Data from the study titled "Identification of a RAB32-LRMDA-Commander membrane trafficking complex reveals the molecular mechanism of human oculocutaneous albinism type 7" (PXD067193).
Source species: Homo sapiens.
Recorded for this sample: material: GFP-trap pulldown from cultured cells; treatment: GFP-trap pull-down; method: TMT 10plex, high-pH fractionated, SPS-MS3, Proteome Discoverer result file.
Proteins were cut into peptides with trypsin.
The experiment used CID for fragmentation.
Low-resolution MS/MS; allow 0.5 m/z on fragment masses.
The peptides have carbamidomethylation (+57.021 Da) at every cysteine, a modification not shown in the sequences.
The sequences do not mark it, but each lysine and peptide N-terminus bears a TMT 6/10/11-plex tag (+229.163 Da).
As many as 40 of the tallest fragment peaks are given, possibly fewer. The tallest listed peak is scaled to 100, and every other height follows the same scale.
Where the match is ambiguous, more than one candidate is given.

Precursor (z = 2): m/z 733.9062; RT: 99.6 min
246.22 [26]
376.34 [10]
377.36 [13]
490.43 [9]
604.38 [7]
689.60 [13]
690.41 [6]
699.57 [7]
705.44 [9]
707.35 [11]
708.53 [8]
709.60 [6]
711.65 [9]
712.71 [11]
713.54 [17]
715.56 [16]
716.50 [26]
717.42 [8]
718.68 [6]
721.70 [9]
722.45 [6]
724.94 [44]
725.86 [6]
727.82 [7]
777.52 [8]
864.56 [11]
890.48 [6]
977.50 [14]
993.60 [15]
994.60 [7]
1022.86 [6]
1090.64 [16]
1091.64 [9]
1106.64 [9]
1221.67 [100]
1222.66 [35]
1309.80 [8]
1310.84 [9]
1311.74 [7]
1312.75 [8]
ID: FISSLSEIDAR
Confidence in the match: almost certain, 99%
Elemental formula: C62[13C]4H108N15[15N]O21; Monoisotopic mass: 1465.7979 Da; Precursor mass error: -0.1 ppm; Share of listed intensity explained: 58%; Backbone bonds with an ion: 8 of 10; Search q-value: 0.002; Observed mass: 1465.798 Da; Stretches of unproven order: S4-L5, A10-R11
Fragment annotation:
246.22: y2 +AR
890.48: y8
977.50: y9 +S
1090.64: y10 +I
377.36: b1 +F
490.43: b2 +I
777.52: b5 +SSL
864.56: b6 +S
993.60: b7 +E
1106.64: b8 +I
1221.67: b9 +D
724.94: precursor-H2O++
994.60: b7 13C
1091.64: y10 13C
1222.66: b9 13C